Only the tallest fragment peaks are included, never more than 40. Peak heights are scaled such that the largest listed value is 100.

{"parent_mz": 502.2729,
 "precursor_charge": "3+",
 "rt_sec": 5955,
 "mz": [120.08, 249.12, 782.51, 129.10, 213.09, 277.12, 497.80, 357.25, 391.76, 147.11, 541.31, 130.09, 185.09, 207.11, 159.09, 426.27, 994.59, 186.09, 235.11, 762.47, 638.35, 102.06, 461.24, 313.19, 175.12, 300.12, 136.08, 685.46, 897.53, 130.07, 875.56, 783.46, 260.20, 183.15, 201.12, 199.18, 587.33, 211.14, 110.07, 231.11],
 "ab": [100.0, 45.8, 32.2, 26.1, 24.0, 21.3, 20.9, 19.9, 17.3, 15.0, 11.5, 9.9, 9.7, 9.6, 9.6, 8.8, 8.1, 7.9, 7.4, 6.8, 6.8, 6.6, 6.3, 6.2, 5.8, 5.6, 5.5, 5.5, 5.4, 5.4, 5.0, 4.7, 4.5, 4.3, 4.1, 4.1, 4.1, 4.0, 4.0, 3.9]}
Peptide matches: {"FEFSPDPSKIPIK": "99%"}
Modified residues: none; Elemental formula: C72H109N15O20; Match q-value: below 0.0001; Source protein: Cytochrome P450 4B1 (Cyp4b1, Q64462); Organism: Mus musculus; Neutral mass: 1503.797 Da; Residues whose order the peaks leave open: F1-E2, S8-I10
Marked peaks:
m/z 120.08: immonium F
m/z 249.12: a2
m/z 782.51: y7
m/z 129.10: y1-H2O
m/z 213.09: int PD
m/z 277.12: b2
m/z 497.80: y9^2
m/z 357.25: y3
m/z 391.76: y7^2
m/z 147.11: y1
m/z 541.31: y10^2
m/z 130.09: y1-NH3
m/z 185.09: int SP
m/z 207.11: int FS-CO
m/z 426.27: int PSKI
m/z 994.59: y9
m/z 235.11: int FS
m/z 638.35: int PDPSKI
m/z 102.06: immonium E
m/z 313.19: int PSK
m/z 300.12: int SPD
m/z 685.46: y6
m/z 897.53: y8
m/z 260.20: y2
m/z 183.15: int IP-CO
m/z 211.14: int IP

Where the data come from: This one is from Mus musculus. Sample conditions: genotype: wild type; material: lung; extract: integral membrane fraction (carbonate-extracted); time: adult. Enzyme: trypsin.